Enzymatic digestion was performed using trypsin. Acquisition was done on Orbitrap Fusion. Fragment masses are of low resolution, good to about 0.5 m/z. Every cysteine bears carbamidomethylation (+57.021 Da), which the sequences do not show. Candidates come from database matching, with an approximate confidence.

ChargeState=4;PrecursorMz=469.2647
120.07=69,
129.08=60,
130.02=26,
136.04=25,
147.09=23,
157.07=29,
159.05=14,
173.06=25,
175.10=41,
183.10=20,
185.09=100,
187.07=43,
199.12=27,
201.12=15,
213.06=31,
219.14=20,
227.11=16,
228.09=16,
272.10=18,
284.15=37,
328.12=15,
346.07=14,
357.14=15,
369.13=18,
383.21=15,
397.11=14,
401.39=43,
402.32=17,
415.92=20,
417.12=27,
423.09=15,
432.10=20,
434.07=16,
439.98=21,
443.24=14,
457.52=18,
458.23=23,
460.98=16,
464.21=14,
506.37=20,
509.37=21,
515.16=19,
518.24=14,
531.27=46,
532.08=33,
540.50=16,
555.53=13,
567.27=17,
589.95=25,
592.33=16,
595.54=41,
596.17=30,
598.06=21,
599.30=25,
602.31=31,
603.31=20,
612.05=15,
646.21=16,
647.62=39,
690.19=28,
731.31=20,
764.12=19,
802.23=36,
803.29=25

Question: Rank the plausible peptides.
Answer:
1. VGDVKDPFTIAESVLKR	0.99

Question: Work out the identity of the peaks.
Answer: 120.07: immonium F | 129.08: a2+ | 175.10: y1+ | 802.23: y14++ or y7+ | 602.31: y5+ | 596.17: b6-H2O+ | 157.07: b2+ | 458.23: y8++ | 731.31: y6+ | 515.16: y4+ | 272.10: b3+